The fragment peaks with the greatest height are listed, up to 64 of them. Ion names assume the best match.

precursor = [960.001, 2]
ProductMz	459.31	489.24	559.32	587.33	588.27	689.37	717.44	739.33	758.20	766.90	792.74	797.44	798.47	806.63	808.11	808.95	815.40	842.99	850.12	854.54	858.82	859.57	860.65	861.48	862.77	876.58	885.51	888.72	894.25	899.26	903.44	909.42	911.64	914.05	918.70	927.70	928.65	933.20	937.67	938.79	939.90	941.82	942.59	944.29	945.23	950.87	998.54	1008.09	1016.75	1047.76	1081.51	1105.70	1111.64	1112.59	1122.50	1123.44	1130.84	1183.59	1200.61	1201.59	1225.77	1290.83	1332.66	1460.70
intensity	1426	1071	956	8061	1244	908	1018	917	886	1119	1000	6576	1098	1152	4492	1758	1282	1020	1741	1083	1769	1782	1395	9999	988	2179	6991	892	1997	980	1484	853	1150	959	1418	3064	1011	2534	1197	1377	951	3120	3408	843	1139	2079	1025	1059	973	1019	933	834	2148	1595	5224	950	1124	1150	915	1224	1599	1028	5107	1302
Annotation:
ion	m/z
y12	1122.50
y14	1332.66
y15	1460.70
b3	459.31
b4	587.33
b6	797.44
b7	854.54
b8	911.64
b9	998.54
b10	1111.64
b11	1225.77
y9-H2O	903.44
a4	559.32
prec-H2O++	950.87
b4 13C	588.27
b6 13C	798.47
b10 13C	1112.59
y12 13C	1123.44
Putative peptide: (tmt)-SAAQPIGGSLNSTTDSAL (90%)
PTMs: a TMT 6/10/11-plex tag on the N-terminus
Monoisotopic mass: 1917.9846 Da
Intensity explained: 36%
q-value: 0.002
Source protein: Regulator of G-protein signaling 14 (RGS14, O43566)
Position in protein: 549-566
Taxon: Homo sapiens
Precursor neutral mass: 1917.987 Da
Order taken from the database: S1-A3, P5-I6, S12-L18

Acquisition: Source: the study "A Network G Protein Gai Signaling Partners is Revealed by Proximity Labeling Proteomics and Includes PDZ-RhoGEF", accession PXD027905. Source organism: Homo sapiens. Reduction with DTT, chloroacetamide alkylation, trypsin digestion, C18 desalting, TMT10plex labeling, pooled, high-pH reversed-phase fractionation into 8 fractions; nano-LC C18 50 cm, Orbitrap Fusion, multinotch SPS-MS3 quantitation. Digestion protease: trypsin. Instrument = Orbitrap Fusion; fragmentation = CID. Fragment masses are of low resolution, good to about 0.5 m/z.